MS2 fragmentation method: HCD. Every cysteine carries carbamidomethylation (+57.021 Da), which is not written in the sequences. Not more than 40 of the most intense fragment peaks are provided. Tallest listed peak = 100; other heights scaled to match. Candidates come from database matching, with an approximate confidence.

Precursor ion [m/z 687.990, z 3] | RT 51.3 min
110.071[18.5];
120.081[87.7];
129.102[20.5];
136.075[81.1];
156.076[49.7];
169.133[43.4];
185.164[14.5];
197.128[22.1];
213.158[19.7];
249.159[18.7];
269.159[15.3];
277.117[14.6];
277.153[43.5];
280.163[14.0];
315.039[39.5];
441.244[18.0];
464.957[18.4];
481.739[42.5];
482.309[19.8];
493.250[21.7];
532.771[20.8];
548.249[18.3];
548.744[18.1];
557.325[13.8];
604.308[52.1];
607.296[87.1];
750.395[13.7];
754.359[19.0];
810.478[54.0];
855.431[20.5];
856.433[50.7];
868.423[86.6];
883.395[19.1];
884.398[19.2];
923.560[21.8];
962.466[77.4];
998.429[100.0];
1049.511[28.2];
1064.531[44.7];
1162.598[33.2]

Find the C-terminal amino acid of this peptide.
H, that is, histidine.

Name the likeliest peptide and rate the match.
HGANLNFEDPVTYYTALH (prob. 0.99)

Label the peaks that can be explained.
{"110.07": "imm H", "120.08": "imm F", "136.08": "imm Y", "156.08": "y1", "169.13": "int. PV-28", "197.13": "int. PV", "269.16": "y2", "277.12": "int. FE", "441.24": "y4", "493.25": "b5", "532.77": "y9^2", "548.25": "b10^2", "604.31": "y5", "607.30": "b6", "754.36": "b7", "868.42": "y7", "883.40": "b8", "884.40": "b8 M+1", "998.43": "b9", "1064.53": "y9"}

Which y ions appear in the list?
y1, y2, y4, y5, y7 and y9.